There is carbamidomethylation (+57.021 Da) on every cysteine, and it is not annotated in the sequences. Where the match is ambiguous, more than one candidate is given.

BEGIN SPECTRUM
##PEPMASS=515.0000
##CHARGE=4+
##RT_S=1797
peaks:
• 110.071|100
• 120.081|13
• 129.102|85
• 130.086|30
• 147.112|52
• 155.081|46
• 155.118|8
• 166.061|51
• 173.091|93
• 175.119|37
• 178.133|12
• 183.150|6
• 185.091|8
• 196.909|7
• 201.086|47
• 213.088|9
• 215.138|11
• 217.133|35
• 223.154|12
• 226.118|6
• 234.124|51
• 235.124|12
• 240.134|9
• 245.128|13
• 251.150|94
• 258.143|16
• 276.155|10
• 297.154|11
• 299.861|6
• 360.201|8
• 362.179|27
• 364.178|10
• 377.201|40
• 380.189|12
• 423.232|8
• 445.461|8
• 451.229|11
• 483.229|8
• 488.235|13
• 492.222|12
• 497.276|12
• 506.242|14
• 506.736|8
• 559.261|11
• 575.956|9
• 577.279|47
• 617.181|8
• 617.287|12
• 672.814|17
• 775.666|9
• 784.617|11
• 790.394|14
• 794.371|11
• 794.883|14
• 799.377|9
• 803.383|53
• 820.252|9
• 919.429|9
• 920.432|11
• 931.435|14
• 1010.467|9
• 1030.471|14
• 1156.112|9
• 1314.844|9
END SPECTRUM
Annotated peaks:
m/z 147.112: y1
m/z 276.155: y2
m/z 377.201: y3
m/z 506.242: y4
m/z 577.279: y5
m/z 790.394: y7
m/z 919.429: y8
m/z 803.383: y14(2+)
m/z 201.086: b2
m/z 451.229: b4
m/z 226.118: b4(2+)
m/z 129.102: y1-18
m/z 130.086: y1-17
m/z 258.143: y2-18
m/z 488.235: y4-18
m/z 559.261: y5-18
m/z 672.814: y12-17(2+)
m/z 794.371: y14-18(2+)
m/z 794.883: y14-17(2+)
m/z 173.091: a2
m/z 423.232: a4
m/z 217.133: internal PF-28
m/z 223.154: internal IH-28
m/z 245.128: internal PF
m/z 251.150: internal IH
m/z 362.179: internal EIH-18
m/z 380.189: internal EIH
m/z 110.071: immonium H
m/z 120.081: immonium F
m/z 920.432: y8 iso1
Putative peptide: AEIHPFQGEKENVAETEK via the M+1 peak [50%]; else AEIHPFQ(+0.98)GEKENVAETEK [40%]
A deamidated peptide is hard to tell from a heavier isotope of the unmodified one.
From protein: Protein MGARP (MGARP, Q8TDB4) | Protein's organism: Homo sapiens

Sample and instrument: This sample is of Homo sapiens origin. The proteins underwent trypsin digestion. The technique used to fragment the peptides was HCD.